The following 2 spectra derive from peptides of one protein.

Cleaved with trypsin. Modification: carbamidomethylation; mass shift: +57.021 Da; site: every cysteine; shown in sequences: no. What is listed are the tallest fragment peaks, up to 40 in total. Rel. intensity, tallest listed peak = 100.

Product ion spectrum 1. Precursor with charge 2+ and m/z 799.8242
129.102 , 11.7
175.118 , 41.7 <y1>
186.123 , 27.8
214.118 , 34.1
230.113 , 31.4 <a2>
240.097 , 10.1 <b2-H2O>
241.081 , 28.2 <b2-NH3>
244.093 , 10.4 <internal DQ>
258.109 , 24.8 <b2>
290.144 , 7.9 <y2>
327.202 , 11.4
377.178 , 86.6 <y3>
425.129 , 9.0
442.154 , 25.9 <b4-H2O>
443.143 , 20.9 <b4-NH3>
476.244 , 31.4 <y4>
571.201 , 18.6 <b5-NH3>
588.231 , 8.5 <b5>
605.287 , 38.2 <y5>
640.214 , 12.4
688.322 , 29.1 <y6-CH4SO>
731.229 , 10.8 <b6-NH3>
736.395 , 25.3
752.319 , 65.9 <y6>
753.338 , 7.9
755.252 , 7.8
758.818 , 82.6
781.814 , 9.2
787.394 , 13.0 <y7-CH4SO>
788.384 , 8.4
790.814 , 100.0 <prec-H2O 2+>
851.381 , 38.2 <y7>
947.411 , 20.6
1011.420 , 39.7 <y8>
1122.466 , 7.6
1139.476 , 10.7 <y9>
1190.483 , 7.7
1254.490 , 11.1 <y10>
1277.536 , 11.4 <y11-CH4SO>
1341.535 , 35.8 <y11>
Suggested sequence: QESDQCVM(+15.99)EVSDR
Confidence in the match: 0.99

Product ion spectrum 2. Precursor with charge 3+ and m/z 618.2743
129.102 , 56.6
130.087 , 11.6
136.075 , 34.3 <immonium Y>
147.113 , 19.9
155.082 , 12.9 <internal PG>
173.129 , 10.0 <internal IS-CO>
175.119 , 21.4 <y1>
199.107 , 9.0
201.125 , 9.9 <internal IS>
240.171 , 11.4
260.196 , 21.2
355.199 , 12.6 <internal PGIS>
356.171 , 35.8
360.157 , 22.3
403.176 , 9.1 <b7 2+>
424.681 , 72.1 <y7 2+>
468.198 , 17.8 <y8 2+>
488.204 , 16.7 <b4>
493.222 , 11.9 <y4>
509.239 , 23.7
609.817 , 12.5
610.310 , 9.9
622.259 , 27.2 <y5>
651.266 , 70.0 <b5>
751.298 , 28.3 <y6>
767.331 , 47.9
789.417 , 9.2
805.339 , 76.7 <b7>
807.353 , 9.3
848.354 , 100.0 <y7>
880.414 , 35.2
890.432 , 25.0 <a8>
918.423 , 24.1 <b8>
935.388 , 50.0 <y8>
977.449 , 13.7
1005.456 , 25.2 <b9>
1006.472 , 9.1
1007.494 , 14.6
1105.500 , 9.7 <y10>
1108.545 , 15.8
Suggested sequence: RNCGYPGISPEECASR
Confidence in the match: 0.99

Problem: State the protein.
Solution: Trefoil factor 2 (TFF2, Q03403, Homo sapiens).

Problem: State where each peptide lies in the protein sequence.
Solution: QESDQCVMEVSDR (76-88), RNCGYPGISPEECASR (89-104).

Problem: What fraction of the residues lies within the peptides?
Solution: The protein has 129 residues and they cover 29 of them (22%).